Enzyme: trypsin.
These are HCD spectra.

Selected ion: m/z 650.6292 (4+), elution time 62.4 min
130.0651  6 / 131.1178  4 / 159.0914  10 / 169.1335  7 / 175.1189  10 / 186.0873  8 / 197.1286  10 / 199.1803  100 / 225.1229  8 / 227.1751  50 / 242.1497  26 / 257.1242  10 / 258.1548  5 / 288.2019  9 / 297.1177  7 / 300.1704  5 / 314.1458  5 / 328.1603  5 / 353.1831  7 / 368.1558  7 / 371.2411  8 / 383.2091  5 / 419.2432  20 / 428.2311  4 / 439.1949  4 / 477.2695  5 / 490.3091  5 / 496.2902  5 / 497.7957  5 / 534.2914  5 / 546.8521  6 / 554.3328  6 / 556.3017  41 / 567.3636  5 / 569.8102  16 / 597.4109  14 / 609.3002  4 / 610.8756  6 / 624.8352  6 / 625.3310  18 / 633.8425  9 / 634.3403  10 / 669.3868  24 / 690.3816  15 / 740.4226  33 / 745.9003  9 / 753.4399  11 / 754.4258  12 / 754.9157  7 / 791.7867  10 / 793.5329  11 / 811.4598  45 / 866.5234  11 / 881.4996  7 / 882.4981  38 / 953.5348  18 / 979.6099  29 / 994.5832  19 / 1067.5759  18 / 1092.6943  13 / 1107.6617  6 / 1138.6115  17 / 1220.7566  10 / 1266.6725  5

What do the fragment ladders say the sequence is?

The 4+ precursor ion, m/z 650.6292, has neutral mass 2598.488 Da.

The y ions, taken from the C-terminus, build up from water plus a proton (19.018):
y1 175.1189: +156.1011 = R
y2 288.2019: +113.0830 = L/I
y3 419.2432: +131.0413 = M
y4 556.3017: +137.0585 = H
y5 669.3868: +113.0851 = L/I
y6 740.4226: +71.0358 = A
y7 811.4598: +71.0372 = A
y8 882.4981: +71.0383 = A
y9 953.5348: +71.0367 = A
y10 1067.5759: +114.0411 = N
y11 1138.6115: +71.0356 = A
y12 1266.6725: +128.0610 = Q
How far from the last y ion to MH+? 1332.82 = an unresolved gap

b series, read from the N-terminus, beginning at a proton (1.007):
b2 227.1751: +226.1678 = a gap consistent with L/I + L/I
b 597.4109: +370.2358 = an unresolved gap
b 793.5329: +196.1220 = a gap that may be P + V (this step gives no order)
b 979.6099: +186.0770 = W
b 1092.6943: +113.0844 = L/I
b 1220.7566: +128.0623 = Q

Joining the ladders at b 1220.7566 and y 1266.6725: 113.07 = L/I

Result: [226.1678][370.2358][196.1220]WLQLQANAAAALHMLR, incomplete where a mass is shown. L = Leu or Ile.

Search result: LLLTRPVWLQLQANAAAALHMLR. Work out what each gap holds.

The gap of 226.1678 is LL, calculated 226.168.
The gap of 370.2358 is LTR, calculated 370.233.
The gap of 196.1220 is PV, calculated 196.121.
Whole peptide: calculated 2598.494 Da, measured 2598.488.

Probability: 99%
Interpreted peaks:
175.1189 → y1
288.2019 → y2
419.2432 → y3
556.3017 → y4
669.3868 → y5
740.4226 → y6
811.4598 → y7
882.4981 → y8
953.5348 → y9
477.2695 → y9^2+
1067.5759 → y10
534.2914 → y10^2+
1138.6115 → y11
569.8102 → y11^2+
1266.6725 → y12
633.8425 → y12^2+
690.3816 → y13^2+
791.7867 → y21^3+
227.1751 → b2
597.4109 → b5
793.5329 → b7
979.6099 → b8
490.3091 → b8^2+
1092.6943 → b9
546.8521 → b9^2+
1220.7566 → b10
610.8756 → b10^2+
625.3310 → y12-NH3^2+
745.9003 → y14-NH3^2+
199.1803 → a2
169.1335 → int PV-CO
186.0873 → int AN
197.1286 → int PV
242.1497 → int LQ
257.1242 → int ANA
258.1548 → int TR
300.1704 → int WL
314.1458 → int QAN
328.1603 → int ANAA
371.2411 → int LTR
383.2091 → int PVW
428.2311 → int WLQ
496.2902 → int PVWL
159.0914 → imm(W)
634.3403 → y12^2+ 13C